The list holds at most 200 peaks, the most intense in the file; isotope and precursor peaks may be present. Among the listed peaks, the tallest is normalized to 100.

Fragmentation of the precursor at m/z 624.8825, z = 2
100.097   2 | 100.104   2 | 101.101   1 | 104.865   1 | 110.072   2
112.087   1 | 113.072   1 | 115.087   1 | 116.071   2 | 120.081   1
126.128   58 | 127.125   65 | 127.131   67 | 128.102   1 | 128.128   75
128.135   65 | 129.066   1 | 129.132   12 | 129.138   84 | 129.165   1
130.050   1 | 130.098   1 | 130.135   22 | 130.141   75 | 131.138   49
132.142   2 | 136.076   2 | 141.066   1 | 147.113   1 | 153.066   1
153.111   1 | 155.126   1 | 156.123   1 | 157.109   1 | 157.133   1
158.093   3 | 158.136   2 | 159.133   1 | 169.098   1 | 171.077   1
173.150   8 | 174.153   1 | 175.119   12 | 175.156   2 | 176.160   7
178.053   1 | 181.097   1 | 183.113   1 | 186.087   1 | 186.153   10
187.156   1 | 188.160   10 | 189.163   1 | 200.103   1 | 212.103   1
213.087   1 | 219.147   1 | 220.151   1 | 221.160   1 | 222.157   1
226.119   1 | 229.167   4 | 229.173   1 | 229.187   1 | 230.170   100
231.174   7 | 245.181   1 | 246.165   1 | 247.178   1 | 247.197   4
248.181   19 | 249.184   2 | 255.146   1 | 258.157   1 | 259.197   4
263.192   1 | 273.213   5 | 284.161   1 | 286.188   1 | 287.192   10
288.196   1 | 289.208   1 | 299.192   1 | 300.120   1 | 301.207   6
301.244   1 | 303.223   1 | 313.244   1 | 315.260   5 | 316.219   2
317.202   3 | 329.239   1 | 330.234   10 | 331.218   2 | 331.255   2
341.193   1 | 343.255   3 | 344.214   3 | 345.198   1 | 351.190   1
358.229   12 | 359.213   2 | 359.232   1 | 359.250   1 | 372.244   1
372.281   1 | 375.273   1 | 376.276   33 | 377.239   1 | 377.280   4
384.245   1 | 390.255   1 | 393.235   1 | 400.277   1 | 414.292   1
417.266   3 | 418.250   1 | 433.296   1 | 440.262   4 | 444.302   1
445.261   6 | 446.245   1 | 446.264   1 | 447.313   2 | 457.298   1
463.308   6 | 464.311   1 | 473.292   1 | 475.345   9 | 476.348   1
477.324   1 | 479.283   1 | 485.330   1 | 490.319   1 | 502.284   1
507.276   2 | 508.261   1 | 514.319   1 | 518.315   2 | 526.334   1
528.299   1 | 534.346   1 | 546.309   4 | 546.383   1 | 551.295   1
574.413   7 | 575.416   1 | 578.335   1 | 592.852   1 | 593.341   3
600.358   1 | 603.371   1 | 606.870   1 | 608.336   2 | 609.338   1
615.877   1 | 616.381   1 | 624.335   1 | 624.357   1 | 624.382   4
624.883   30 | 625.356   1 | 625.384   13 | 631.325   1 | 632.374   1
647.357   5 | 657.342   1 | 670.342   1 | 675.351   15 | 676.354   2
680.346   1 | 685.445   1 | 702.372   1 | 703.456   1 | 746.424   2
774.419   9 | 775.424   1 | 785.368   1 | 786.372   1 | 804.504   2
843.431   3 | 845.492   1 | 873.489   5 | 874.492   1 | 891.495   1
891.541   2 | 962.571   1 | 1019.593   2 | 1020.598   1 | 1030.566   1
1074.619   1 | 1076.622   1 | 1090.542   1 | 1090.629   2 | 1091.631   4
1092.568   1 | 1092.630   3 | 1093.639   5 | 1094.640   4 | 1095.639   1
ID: [TMT6plex]-GASTEVVK[TMT6plex]
ID confidence: near certain, 99%
Elemental formula: C49[13C]8H99N11[15N]2O17
Monoisotopic mass: 1247.7491 Da
Precursor error: +1.1 ppm
Backbone bonds with an ion: 7 of 7
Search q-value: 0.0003
Measured neutral mass: 1247.750 Da
Order not fixed by the main ion series: none
Fragment matches: [(376.276, "y1"), (475.345, "y2"), (574.413, "y3"), (703.456, "y4"), (804.504, "y5"), (891.541, "y6"), (962.571, "y7"), (287.192, "b1"), (358.229, "b2"), (445.261, "b3"), (546.309, "b4"), (675.351, "b5"), (774.419, "b6"), (873.489, "b7"), (359.250, "y1-NH3"), (685.445, "y4-H2O"), (528.299, "b4-H2O"), (657.342, "b5-H2O"), (259.197, "a1"), (330.234, "a2"), (417.266, "a3"), (518.315, "a4"), (647.357, "a5"), (746.424, "a6"), (845.492, "a7"), (615.877, "prec-H2O^2"), (624.883, "prec^2"), (230.170, "tag ion"), (126.128, "tag reporter"), (127.125, "tag reporter"), (127.131, "tag reporter"), (128.128, "tag reporter"), (128.135, "tag reporter"), (129.132, "tag reporter"), (129.138, "tag reporter"), (130.135, "tag reporter"), (130.141, "tag reporter"), (131.138, "tag reporter"), (132.142, "tag reporter M+1"), (231.174, "tag ion M+1"), (288.196, "b1 M+1"), (359.232, "b2 M+1"), (377.280, "y1 M+1"), (446.264, "b3 M+1"), (476.348, "y2 M+1"), (575.416, "y3 M+1"), (616.381, "prec-H2O^2 M+1"), (625.384, "prec^2 M+1"), (676.354, "b5 M+1"), (775.424, "b6 M+1"), (874.492, "b7 M+1")]

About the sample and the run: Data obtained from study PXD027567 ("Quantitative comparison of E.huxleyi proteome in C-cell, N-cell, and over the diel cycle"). Organism of origin: Emiliania huxleyi. Proteolysis: trypsin. Spectra were acquired by HCD fragmentation; the instrument was Q Exactive HF.